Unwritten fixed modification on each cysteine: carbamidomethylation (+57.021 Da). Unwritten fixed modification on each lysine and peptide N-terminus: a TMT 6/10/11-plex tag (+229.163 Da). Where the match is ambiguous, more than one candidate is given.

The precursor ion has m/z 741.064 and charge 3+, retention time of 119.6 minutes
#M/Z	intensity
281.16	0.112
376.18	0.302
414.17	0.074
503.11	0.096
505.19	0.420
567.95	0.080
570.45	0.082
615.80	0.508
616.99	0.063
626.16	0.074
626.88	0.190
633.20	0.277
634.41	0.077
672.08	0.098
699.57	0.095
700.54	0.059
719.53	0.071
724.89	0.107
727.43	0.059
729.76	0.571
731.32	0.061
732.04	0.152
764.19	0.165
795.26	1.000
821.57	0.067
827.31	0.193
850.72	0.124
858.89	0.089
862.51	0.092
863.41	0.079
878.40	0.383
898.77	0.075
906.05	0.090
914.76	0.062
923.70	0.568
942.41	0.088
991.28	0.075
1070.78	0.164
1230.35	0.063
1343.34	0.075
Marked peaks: b12 2+ 795.26, b11 2+ 729.76, b14 2+ 923.70, b9 2+ 615.80, y2 505.19, y5 878.40, y1 376.18, y3 633.20, b6 827.31, y4 764.19, b10 2+ 672.08, b5 699.57, b13 2+ 858.89, b7 942.41, y6 991.28, b2 414.17, b9 1230.35
Candidate: AITALQDQCLNMQEK
Confidence in the match: confident, 99%
Mods: only the fixed ones; Cleavages seen: 10 of 14; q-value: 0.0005; Source protein: Nesprin-1 (Syne1, Q6ZWR6); Residues: 5294-5308; Precursor neutral mass: 2220.170 Da; Order not shown by the fragments: A1-I2, T3-L5, Q8-C9

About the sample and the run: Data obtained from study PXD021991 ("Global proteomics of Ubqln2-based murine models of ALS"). Species listed for the study: Homo sapiens and Mus musculus. Urea lysis, reduction/alkylation, methanol-chloroform precipitation, LysC/trypsin digestion, TMT10-plex labelling, basic-pH reversed-phase fractionation (12 fractions), nanoLC C18 with SPS-MS3 on an Orbitrap Fusion. Sample details: material: hippocampus; tmt channels: Ubqln2 knockout and wild type littermates mixed; method: TMT10-plex SPS-MS3, Orbitrap Fusion; fraction: 8. Digestion was done with trypsin. The spectra were recorded with CID fragmentation. Fragments were measured at unit resolution, so match them within 0.5 m/z.